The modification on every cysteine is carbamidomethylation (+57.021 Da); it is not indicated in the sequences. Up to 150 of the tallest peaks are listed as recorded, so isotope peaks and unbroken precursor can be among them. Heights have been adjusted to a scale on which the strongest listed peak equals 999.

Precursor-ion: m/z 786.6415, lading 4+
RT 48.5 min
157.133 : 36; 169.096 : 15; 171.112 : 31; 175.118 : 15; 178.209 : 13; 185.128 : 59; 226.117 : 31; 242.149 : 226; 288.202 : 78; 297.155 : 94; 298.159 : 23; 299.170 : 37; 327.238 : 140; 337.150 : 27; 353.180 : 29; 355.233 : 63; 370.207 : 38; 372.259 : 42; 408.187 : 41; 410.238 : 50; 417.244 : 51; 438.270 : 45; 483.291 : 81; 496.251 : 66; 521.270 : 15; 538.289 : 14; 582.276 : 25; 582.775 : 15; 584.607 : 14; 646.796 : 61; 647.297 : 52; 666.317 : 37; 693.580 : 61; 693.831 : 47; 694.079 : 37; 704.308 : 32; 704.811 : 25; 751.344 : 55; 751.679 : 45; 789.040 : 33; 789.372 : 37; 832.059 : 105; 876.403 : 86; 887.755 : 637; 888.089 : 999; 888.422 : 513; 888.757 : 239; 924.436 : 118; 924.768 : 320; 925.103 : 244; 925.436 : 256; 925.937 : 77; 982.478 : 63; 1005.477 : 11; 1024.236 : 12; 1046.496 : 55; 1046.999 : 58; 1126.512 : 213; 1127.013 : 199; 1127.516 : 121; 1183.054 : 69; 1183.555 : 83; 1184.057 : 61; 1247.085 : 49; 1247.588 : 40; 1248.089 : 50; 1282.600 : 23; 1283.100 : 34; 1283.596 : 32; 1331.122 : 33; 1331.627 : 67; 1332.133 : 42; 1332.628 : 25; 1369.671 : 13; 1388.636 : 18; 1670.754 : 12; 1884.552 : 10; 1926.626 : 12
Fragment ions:
mz,ion
157.133,a2
169.096,internal-PA
171.112,internal-GL
175.118,y1
185.128,b2
226.117,internal-QP
242.149,b3
288.202,y2
297.155,internal-QPA
298.159,internal-QPA 13C
299.170,internal-GLQ
327.238,a4
355.233,b4
370.207,internal-AGLQ
410.238,internal-LQPA
417.244,y3
483.291,b5
496.251,y8 2+
582.276,y10 2+
582.775,y10 2+ 13C
646.796,y11 2+
647.297,y11 2+ 13C
704.308,y12 2+
704.811,y12 2+ 13C
751.344,y19 3+
751.679,y19 3+ 13C
789.040,y20 3+
789.372,y20 3+ 13C
887.755,y24 3+
888.089,y24 3+ 13C
888.422,y24 3+ 13C2
888.757,y24 3+ 13C3
1046.496,y18 2+
1046.999,y18 2+ 13C
1126.512,y19 2+
1127.013,y19 2+ 13C
1127.516,y19 2+ 13C2
1183.054,y20 2+
1183.555,y20 2+ 13C
1184.057,y20 2+ 13C2
1247.085,y22 2+
1247.588,y22 2+ 13C
1248.089,y22 2+ 13C2
1282.600,y23 2+
1283.100,y23 2+ 13C
1283.596,y23 2+ 13C2
1331.122,y24 2+
1331.627,y24 2+ 13C
1332.133,y24 2+ 13C2
1332.628,y24 2+ 13C3
Rank 1: LAGLQPAGAICEIVSQKDEGDMARTDELR
Certainty: confident
Modifications: only the fixed ones
Explained intensity: 74%
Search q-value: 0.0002
Order taken from the database: L1-A2, G8-A9, E12-K17, G20-D21, M22-D26

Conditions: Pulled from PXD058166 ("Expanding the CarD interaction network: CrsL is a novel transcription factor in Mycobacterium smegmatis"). The material is from Mycolicibacterium smegmatis. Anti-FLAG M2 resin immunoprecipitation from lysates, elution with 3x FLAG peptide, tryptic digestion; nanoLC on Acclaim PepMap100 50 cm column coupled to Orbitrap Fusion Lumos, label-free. Sample conditions: material: cells; genotype: CarD-FLAG; treatment: anhydrotetracycline induction; dose: 1 ng/mL anhydrotetracycline; time: stationary phase (24 h); medium: Middlebrook 7H9 with 0.2% glycerol and 0.05% Tween 80; extract: anti-FLAG immunoprecipitation eluate. The protein sample was treated with trypsin for digestion. Run on Orbitrap Fusion Lumos, fragmented with HCD.